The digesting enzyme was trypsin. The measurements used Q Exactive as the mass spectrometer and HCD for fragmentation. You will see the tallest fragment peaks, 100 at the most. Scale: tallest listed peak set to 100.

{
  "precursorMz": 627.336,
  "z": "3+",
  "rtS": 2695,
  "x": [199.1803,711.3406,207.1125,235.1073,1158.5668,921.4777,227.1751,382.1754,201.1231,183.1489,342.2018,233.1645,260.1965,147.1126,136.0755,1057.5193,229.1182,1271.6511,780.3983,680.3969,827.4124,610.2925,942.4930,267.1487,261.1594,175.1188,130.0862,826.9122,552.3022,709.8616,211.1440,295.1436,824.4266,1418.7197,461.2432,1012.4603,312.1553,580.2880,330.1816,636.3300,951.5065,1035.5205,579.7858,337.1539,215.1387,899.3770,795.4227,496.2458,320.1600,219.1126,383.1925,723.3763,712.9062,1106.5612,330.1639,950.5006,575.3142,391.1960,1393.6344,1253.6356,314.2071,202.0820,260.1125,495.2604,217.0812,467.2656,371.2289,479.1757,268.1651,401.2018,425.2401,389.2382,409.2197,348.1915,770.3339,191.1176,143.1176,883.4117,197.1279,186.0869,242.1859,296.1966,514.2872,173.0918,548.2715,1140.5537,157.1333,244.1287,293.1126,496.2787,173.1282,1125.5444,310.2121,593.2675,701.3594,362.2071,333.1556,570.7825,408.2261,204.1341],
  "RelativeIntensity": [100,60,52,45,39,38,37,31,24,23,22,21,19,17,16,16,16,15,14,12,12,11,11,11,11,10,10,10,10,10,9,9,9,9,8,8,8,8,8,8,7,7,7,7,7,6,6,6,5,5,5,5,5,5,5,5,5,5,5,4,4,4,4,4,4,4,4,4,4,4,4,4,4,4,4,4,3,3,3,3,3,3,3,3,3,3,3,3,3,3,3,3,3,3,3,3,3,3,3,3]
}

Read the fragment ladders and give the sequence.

Precursor record: m/z 627.336 | charge 3+ | neutral mass 1878.986 Da.

y ladder (C-terminus first), start = water + proton (19.018):
y1 175.1188: +156.1010 = R
y3 409.2197: +234.1009 = a gap, perhaps A + Y, or F + S, or H + P
y4 496.2458: +87.0261 = S
y5 610.2925: +114.0467 = N
y6 711.3406: +101.0481 = T
y7 824.4266: +113.0860 = L/I
y8 921.4777: +97.0511 = P
y9 1035.5205: +114.0428 = N
y10 1106.5612: +71.0407 = A
y11 1253.6356: +147.0744 = F
Last y -> MH+ (whole peptide): 626.36 = residues left unassigned

The b ions, taken from the N-terminus, build up from a proton (1.007):
b2 227.1751: +226.1678 = tentatively L/I + L/I
b3 342.2018: +115.0267 = D

Between the cleavages of b 342.2018 and y 1253.6356, by the precursor mass: 285.16 = a gap, perhaps E + R, or V + W

These steps get as far as <226.1678>D<285.16>FANPLTNS<234.1009>R, leaving the gaps open. L stands for leucine or isoleucine, which have the same mass.

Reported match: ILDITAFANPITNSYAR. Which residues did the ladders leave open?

- IL: calculated 226.168, observed 226.1678
- ITA: calculated 285.169, observed 285.16
- YA: calculated 234.100, observed 234.1009
Whole peptide: calculated 1878.984 Da, measured 1878.986.

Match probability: 99%
Fragment ions: 175.1188 y1; 409.2197 y3; 496.2458 y4; 610.2925 y5; 711.3406 y6; 824.4266 y7; 921.4777 y8; 461.2432 y8^2; 1035.5205 y9; 1106.5612 y10; 1253.6356 y11; 827.4124 y15^2; 227.1751 b2; 342.2018 b3; 593.2675 y5-NH3; 942.4930 b9-NH3; 199.1803 a2; 314.2071 a3; 312.1553 int DIT-H2O; 320.1600 int TAF; 330.1639 int DIT; 333.1556 int FAN; 391.1960 int TAFA; 401.2018 int DITA; 136.0755 immonium Y